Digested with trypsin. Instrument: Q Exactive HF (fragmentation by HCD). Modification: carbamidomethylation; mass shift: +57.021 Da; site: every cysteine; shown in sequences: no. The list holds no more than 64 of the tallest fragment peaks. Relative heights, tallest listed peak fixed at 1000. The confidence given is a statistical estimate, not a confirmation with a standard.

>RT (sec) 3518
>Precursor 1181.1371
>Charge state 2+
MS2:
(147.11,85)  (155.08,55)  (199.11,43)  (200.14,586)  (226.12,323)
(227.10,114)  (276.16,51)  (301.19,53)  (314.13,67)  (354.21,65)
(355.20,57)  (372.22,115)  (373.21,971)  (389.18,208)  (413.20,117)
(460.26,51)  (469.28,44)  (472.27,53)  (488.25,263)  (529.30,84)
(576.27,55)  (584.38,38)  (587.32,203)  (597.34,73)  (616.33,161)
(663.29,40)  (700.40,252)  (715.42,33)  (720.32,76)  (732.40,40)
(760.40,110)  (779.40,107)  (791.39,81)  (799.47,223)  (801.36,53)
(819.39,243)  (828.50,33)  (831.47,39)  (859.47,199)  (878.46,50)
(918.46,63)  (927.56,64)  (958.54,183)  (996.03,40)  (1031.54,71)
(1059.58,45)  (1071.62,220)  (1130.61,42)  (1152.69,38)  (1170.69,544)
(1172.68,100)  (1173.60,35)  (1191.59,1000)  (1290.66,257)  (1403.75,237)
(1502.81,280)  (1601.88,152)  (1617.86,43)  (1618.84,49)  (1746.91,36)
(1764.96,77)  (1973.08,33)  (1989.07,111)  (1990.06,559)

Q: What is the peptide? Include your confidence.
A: {"ATAKPQYVVLVPSEVYSGVPEK": "near certain"}

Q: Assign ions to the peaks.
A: y1 (147.11); b2-H2O (155.08); int. AK (200.14); b3-H2O (226.12); y2 (276.16); int. TAK (301.19); int. PSE (314.13); b4-H2O (354.21); b4-NH3 (355.20); b4 (372.22); y3 (373.21); int. PQY (389.18); int. VPSE (413.20); b5 (469.28); y4 (472.27); int. PQYV (488.25); y5 (529.30); int. PSEVY (576.27); int. PQYVV (587.32); b6 (597.34); y6 (616.33); int. PQYVVL (700.40); a7 (732.40); b7 (760.40); y7 (779.40); a8 (831.47); b8 (859.47); y8 (878.46); b9 (958.54); y19++ (1059.58); b10 (1071.62); b11-H2O (1152.69); b11 (1170.69); y11 (1191.59); y12 (1290.66); y13 (1403.75); y14 (1502.81); y15 (1601.88); b19 (1989.07); y18 (1990.06)

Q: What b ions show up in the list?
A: b4, b5, b6, b7, b8, b9, b10, b11 and b19.

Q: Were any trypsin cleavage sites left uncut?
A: Missed cleavages: none.